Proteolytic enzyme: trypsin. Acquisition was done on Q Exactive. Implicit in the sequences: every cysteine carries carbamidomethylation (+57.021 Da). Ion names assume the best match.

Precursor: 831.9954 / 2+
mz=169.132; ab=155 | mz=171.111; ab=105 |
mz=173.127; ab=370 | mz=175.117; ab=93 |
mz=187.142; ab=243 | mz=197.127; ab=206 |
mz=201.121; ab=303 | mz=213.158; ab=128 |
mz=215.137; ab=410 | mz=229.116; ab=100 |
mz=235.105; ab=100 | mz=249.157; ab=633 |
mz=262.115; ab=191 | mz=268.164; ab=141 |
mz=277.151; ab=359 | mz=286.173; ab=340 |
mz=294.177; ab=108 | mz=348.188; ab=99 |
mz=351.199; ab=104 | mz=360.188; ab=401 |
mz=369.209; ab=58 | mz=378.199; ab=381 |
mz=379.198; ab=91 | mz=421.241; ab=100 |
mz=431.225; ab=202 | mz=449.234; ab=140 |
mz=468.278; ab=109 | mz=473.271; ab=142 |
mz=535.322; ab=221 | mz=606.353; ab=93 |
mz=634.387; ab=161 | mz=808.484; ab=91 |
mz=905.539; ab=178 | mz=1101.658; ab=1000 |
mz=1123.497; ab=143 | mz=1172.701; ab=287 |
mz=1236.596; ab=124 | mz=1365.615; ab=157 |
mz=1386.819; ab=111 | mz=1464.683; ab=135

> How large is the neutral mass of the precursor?
Applying (m/z − 1.00728) × 2 yields 1661.976 Da.

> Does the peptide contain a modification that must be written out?
No modification to report.

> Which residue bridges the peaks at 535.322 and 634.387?
Gap 99.065: valine (V), residue mass 99.068.

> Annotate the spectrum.
294.177 -> y(2); 535.322 -> y(5); 634.387 -> y(6); 905.539 -> y(9); 1101.658 -> y(11); 1172.701 -> y(12); 1386.819 -> y(14); 277.151 -> b(2); 378.199 -> b(3); 348.188 -> y(3)-NH3; 360.188 -> b(3)-H2O; 473.271 -> b(4)-H2O; 249.157 -> a(2); 169.132 -> internal PV-CO; 171.111 -> internal VA; 173.127 -> internal TV-CO; 187.142 -> internal IT-CO; 197.127 -> internal PV; 201.121 -> internal TV; 215.137 -> internal IT; 268.164 -> internal APV; 286.173 -> internal TLA; 369.209 -> internal PVAT; 468.278 -> internal PVATV

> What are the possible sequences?
YITLAPVATVVGLAFK
Confidence in the match: almost certain, 99%
Could also be: -